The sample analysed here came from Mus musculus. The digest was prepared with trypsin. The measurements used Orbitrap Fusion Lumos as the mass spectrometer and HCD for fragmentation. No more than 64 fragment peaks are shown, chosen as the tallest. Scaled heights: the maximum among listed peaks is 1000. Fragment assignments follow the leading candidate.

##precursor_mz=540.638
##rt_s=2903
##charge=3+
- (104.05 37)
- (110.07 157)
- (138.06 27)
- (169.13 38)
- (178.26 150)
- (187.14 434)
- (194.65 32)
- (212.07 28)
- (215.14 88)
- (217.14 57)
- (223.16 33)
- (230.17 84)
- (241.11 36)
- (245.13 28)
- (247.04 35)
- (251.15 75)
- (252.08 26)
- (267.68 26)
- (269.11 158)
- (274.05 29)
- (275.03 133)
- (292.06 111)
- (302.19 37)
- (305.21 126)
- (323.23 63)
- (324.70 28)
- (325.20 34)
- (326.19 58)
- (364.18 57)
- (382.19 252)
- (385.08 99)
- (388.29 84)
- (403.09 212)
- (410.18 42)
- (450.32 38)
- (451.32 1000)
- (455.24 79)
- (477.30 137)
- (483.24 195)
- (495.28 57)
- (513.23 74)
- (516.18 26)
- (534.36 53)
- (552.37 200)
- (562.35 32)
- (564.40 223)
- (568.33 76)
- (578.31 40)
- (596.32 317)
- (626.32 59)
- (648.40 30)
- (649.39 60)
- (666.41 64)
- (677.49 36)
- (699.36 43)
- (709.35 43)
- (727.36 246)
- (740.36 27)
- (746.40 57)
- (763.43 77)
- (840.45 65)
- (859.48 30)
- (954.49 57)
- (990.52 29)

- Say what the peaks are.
  m/z 451.32: y(1)
m/z 552.37: y(2)
m/z 666.41: y(3)
m/z 215.14: b(2)
m/z 483.24: b(4)
m/z 596.32: b(5)
m/z 727.36: b(6)
m/z 840.45: b(7)
m/z 954.49: b(8)
m/z 534.36: y(2)-18
m/z 267.68: y(2)-18(2+)
m/z 648.40: y(3)-18
m/z 649.39: y(3)-17
m/z 324.70: y(3)-18(2+)
m/z 325.20: y(3)-17(2+)
m/z 763.43: y(4)-17
m/z 578.31: b(5)-18
m/z 709.35: b(6)-18
m/z 187.14: a(2)
m/z 455.24: a(4)
m/z 568.33: a(5)
m/z 699.36: a(6)
m/z 217.14: IM-28 internal
m/z 223.16: HL-28 internal
m/z 241.11: MH-28 internal
m/z 245.13: IM internal
m/z 251.15: HL internal
m/z 269.11: MH internal
m/z 382.19: IMH internal
m/z 495.28: IMHL internal
m/z 513.23: MHLM internal
m/z 104.05: immonium M
m/z 110.07: immonium H
m/z 305.21: cleaved tag

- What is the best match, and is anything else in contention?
  TIMHLMINNTK[TMTpro] (0.99)